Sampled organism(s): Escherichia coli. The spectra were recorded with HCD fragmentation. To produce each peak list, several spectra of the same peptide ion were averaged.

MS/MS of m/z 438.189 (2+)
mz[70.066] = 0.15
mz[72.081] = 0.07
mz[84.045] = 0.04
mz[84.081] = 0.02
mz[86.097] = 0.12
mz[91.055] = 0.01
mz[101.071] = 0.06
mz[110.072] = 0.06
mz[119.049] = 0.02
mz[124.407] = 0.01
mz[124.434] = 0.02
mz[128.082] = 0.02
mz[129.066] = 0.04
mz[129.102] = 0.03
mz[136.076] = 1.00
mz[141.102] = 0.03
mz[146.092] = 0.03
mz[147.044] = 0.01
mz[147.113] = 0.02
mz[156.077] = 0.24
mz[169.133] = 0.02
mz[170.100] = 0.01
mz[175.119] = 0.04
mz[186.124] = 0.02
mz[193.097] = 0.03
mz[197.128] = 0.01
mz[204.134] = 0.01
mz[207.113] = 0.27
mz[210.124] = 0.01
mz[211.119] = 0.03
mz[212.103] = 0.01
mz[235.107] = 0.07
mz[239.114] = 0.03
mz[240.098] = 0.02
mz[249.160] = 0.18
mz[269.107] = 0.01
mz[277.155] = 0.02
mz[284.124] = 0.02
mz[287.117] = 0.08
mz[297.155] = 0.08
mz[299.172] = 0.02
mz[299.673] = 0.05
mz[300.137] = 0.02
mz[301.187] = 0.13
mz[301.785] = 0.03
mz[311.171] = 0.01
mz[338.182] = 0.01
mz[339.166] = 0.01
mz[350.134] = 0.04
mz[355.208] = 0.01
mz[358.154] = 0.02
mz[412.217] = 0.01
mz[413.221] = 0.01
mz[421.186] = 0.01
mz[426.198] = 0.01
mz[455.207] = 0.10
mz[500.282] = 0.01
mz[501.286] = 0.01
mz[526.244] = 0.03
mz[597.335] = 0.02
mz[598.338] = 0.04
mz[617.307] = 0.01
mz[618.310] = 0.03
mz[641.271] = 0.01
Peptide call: YADAPAMH - 0.99
Elemental formula: C38H54N10O12S | Calculated mass: 874.3643 Da | Backbone bonds with an ion: 6 of 7 | Protein match: Formate-dependent phosphoribosylglycinamide formyltransferase (purT, P33221) | Position in protein: 44-51 | Stretches of unproven order: Y1-A2
What each peak is:
imm P: 70.066
imm H: 110.072
imm Y: 136.076
y1: 156.077
a2: 207.113
b2: 235.107
y2-H2O: 269.107
int DAP: 284.124
y2: 287.117
int PAM: 300.137
b3: 350.134
y3: 358.154
y4: 455.207
y5: 526.244
y6: 641.271